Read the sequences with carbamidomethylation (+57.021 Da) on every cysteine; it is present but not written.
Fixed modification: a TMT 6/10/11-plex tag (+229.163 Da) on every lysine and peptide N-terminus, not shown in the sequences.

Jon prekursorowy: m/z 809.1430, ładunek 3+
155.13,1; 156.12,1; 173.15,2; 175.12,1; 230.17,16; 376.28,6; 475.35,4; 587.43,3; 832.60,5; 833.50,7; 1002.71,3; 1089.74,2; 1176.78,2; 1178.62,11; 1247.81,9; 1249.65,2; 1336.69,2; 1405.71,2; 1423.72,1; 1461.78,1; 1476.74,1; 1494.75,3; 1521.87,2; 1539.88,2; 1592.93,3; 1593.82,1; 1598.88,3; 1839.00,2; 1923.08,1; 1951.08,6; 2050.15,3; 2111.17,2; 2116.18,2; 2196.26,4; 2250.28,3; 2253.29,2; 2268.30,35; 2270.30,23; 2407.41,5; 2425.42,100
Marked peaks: 376.28: y1 +K, 475.35: y2 +V, 832.60: y3 +K, 1002.71: y5 +AV, 1089.74: y6 +S, 1176.78: y7 +S, 1247.81: y8 +A, 1592.93: y11 +ETD, 1839.00: y13 +MD, 587.43: b1 +K, 833.50: b3 +MD, 1178.62: b6 +ETD, 1249.65: b7 +A, 1336.69: b8 +S, 1423.72: b9 +S, 1494.75: b10 +A, 1593.82: b11 +V, 1951.08: b12 +K, 2050.15: b13 +V, 1405.71: b9-H2O, 1476.74: b10-H2O, 1923.08: a12, 2425.42: parent, 230.17: intact tag
Top hit: KMDETDASSAVKVK 99%
PTMs: only the fixed ones
Chemical formula: C94[13C]16H189N21[15N]4O32S
Mass error: +0.1 ppm
Share of listed intensity explained: 68%
Neutral mass: 2424.407 Da
Stretches of unproven order: M2-D3, E4-D6

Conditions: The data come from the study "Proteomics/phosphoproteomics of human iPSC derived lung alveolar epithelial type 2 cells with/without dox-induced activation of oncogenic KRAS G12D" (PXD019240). The origin of the sample is Homo sapiens. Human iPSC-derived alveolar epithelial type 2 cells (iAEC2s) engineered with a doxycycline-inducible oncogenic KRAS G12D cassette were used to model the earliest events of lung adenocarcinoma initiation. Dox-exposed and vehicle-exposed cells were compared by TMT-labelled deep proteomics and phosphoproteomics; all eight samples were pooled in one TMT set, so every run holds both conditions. Sample details: strain: iPSC line with NKX2-1 GFP and SFTPC tdTomato reporters; material: iPSC-derived alveolar epithelial type 2 cells; genotype: doxycycline-inducible KRAS G12D in AAVS1; extract: whole proteome; tmt mix: doxycycline vs vehicle. Protease used: trypsin. Which instrument? Q Exactive HF-X. Multiply charged fragments may be listed at their singly charged m/z, since the data were charge-deconvoluted.